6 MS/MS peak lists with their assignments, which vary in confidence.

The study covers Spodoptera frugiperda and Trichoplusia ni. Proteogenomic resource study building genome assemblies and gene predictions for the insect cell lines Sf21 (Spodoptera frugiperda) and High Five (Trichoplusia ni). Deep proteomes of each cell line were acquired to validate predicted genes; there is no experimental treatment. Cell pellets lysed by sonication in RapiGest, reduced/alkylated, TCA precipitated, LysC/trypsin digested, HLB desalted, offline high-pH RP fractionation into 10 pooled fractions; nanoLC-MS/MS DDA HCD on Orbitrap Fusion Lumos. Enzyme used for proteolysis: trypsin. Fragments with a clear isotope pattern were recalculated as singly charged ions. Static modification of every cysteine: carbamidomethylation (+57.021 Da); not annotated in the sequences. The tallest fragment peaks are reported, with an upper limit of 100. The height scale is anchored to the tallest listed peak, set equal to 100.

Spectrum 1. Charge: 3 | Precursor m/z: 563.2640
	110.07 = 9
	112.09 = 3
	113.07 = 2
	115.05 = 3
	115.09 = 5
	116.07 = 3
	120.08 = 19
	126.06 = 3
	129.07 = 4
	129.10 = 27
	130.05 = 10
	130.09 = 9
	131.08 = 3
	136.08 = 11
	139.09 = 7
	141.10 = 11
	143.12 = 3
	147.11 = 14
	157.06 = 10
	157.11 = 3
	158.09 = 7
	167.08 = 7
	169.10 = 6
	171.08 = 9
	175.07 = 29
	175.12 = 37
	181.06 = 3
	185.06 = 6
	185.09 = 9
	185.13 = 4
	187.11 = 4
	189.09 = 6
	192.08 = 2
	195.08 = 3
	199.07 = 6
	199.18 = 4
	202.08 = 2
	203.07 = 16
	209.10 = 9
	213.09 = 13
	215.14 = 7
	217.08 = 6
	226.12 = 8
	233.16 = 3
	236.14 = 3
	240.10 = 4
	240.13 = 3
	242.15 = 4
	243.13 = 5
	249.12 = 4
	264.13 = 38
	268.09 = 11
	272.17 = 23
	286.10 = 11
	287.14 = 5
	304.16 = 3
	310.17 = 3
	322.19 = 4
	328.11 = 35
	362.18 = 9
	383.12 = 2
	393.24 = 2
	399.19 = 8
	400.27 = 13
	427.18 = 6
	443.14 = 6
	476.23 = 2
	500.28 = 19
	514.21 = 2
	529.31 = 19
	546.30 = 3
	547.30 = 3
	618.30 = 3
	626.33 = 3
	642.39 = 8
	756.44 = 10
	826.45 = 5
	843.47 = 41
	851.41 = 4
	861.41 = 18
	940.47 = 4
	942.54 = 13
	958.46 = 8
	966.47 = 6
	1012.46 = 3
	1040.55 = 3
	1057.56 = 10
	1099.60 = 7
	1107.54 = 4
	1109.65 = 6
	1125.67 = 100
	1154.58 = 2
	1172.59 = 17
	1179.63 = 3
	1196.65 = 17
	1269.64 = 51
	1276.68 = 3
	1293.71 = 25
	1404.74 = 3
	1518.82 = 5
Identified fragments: none made
Likeliest peptide: none found

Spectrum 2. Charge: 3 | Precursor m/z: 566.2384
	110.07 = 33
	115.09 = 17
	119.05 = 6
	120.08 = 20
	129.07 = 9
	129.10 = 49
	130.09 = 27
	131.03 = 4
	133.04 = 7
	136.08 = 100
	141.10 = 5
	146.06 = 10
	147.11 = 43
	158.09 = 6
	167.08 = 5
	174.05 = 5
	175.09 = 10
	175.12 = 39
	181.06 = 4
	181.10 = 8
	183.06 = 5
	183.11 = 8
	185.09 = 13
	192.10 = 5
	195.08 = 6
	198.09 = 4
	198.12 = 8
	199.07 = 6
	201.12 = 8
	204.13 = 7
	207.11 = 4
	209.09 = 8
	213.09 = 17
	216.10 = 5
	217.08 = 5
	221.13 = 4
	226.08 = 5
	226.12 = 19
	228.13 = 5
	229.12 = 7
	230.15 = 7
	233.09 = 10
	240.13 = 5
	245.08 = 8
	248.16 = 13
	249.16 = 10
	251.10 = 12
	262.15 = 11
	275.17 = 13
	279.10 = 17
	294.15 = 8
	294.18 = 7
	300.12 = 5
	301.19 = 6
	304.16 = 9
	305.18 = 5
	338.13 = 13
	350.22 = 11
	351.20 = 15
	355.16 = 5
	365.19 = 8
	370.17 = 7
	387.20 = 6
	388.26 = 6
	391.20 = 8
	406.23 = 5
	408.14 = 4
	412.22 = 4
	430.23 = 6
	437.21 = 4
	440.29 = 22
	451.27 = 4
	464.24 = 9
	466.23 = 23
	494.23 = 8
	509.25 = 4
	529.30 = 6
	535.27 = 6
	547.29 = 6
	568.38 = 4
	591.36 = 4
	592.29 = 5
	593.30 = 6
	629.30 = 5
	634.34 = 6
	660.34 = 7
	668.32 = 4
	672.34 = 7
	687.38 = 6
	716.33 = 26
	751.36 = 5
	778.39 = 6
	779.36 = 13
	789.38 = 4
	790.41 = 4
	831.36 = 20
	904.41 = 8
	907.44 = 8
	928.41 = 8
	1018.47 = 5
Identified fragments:
- 147.11: y1 +K
- 294.15: y2 +M[+15.9949]
- 494.23: y4 +AE
- 129.10: y1-H2O
- 130.09: y1-NH3
- 230.15: y2-CH4SO
- 430.23: y4-CH4SO
- 183.11: b2-NH3
- 301.19: a3
Likeliest peptide: KAEENDENGTDAEM[+15.9949]K (0.55)

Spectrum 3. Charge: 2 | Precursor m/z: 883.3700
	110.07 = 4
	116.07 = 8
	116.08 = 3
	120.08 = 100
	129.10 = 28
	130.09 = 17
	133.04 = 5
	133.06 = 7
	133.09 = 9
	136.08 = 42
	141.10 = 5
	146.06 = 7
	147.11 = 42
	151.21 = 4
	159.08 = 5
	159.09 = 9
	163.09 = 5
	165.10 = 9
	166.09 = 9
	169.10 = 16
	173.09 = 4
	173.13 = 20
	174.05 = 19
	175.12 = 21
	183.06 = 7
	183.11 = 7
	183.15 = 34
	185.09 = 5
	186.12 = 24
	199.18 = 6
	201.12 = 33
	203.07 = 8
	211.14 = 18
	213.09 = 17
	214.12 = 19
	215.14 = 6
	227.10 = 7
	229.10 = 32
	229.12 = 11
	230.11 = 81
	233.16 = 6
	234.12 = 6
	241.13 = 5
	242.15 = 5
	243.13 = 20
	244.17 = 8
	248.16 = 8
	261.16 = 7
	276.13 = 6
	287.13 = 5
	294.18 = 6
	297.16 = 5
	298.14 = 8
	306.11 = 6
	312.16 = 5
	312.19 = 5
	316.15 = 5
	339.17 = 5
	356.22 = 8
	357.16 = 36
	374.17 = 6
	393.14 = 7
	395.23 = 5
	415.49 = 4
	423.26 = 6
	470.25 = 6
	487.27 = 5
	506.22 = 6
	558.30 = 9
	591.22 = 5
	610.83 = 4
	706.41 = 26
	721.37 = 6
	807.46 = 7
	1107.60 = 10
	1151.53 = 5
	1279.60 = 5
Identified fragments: none made
Likeliest peptide: unassigned

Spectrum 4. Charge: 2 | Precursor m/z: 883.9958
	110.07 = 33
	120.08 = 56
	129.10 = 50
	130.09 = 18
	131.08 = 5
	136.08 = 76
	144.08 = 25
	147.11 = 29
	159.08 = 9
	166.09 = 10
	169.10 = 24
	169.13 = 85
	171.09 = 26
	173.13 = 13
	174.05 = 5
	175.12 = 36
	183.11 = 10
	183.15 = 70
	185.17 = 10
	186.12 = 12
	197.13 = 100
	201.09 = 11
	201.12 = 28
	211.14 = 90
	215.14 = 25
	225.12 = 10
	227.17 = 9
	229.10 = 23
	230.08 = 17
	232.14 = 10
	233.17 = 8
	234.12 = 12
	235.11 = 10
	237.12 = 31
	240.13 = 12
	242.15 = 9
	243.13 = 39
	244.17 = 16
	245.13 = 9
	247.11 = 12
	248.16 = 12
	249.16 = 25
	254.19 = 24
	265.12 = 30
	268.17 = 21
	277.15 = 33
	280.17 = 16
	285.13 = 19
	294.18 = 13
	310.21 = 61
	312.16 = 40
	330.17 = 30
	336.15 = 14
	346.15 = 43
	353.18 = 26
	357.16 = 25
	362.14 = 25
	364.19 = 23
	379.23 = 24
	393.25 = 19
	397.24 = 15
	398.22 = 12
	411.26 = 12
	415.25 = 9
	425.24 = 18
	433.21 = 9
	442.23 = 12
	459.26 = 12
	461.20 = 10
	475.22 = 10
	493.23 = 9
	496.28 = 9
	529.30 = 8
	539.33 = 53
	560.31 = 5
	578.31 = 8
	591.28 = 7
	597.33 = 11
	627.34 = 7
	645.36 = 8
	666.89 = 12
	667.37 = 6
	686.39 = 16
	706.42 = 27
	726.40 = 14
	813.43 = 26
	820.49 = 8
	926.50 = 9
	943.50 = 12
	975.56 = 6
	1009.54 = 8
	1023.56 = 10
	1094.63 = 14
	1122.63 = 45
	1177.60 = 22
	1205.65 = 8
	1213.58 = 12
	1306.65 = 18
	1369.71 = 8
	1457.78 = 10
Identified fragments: none made
Likeliest peptide: unknown

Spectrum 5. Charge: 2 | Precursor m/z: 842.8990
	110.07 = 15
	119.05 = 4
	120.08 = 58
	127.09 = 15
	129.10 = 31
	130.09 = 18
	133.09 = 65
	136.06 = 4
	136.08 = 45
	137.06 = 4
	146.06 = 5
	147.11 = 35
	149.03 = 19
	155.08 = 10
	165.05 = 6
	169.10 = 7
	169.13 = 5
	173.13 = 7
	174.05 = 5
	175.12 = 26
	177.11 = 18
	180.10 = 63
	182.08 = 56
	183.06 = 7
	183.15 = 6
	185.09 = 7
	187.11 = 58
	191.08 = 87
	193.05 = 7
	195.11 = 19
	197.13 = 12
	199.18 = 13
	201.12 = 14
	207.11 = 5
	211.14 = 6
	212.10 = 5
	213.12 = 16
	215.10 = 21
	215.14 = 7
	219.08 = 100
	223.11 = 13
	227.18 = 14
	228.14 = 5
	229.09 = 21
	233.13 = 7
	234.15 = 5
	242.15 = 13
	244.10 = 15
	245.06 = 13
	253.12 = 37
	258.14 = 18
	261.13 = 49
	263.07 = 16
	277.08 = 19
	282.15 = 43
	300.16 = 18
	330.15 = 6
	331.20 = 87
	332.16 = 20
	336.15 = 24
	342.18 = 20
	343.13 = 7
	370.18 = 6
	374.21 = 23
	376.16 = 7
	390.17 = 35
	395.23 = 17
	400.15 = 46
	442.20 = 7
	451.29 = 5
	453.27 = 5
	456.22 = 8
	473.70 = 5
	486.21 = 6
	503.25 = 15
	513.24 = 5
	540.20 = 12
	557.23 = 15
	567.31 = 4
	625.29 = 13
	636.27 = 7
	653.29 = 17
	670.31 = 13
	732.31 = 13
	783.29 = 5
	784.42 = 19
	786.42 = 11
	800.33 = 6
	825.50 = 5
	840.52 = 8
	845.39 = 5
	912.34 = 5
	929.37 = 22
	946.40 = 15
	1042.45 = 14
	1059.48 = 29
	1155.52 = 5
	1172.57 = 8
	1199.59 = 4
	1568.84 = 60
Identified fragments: none made
Likeliest peptide: not identified

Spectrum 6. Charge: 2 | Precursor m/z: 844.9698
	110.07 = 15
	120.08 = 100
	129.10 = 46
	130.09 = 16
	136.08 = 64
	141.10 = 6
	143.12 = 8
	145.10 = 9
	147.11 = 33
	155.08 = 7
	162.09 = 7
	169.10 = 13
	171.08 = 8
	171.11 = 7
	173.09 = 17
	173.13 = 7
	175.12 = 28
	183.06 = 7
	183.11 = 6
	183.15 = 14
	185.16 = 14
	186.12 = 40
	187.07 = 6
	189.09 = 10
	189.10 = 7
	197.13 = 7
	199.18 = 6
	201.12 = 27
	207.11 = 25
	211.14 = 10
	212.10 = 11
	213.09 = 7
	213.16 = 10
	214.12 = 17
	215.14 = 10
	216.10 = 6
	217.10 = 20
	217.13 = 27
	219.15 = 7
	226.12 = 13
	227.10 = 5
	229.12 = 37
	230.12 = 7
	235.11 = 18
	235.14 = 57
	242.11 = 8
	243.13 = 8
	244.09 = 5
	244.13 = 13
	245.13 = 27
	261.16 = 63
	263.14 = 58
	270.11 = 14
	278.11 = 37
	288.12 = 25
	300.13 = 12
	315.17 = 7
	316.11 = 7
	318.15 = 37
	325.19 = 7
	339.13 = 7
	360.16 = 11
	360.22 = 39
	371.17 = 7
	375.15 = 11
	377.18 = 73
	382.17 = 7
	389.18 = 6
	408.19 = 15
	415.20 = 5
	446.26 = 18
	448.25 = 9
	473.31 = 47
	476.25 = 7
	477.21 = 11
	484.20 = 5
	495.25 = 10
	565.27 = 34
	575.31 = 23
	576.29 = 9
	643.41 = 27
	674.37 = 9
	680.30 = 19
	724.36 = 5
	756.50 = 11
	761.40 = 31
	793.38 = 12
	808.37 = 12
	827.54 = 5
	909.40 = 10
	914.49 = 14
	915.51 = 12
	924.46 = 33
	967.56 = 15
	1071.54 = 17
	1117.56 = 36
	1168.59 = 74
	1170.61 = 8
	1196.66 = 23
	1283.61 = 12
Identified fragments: none made
Likeliest peptide: none found